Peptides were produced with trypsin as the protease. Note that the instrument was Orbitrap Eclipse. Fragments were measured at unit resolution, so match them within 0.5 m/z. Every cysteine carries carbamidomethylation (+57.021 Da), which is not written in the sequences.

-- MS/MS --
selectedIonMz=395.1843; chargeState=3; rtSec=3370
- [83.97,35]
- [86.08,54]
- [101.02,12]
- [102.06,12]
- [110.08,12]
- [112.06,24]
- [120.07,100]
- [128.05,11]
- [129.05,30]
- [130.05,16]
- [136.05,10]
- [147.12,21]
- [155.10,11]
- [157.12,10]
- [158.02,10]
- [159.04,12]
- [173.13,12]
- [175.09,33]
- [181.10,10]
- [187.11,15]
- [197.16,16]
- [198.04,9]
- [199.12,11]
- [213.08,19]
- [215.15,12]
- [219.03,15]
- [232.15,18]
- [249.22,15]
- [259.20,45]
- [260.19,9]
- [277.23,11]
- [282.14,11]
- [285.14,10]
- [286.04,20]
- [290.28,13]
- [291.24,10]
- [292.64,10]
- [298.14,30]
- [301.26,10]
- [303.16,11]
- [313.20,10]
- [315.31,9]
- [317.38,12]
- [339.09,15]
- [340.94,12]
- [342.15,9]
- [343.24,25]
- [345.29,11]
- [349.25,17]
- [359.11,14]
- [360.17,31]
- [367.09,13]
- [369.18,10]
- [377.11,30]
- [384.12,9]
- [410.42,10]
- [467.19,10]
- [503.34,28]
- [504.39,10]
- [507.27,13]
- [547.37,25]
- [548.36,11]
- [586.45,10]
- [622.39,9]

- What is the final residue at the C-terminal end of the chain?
  Arginine, i.e. R.

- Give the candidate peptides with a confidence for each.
  ADVFEDFQGR (99%)

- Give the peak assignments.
  120.07 F immonium, 157.12 y1-H2O, 159.04 a2, 175.09 y1, 187.11 b2, 232.15 y2, 286.04 b3, 339.09 b6²⁺, 360.17 y3, 507.27 y4

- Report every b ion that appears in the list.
  b2, b3 and b6.

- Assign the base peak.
  m/z 120.07 represents F immonium, namely the immonium ion of phenylalanine.

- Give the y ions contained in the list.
  y1, y2, y3 and y4.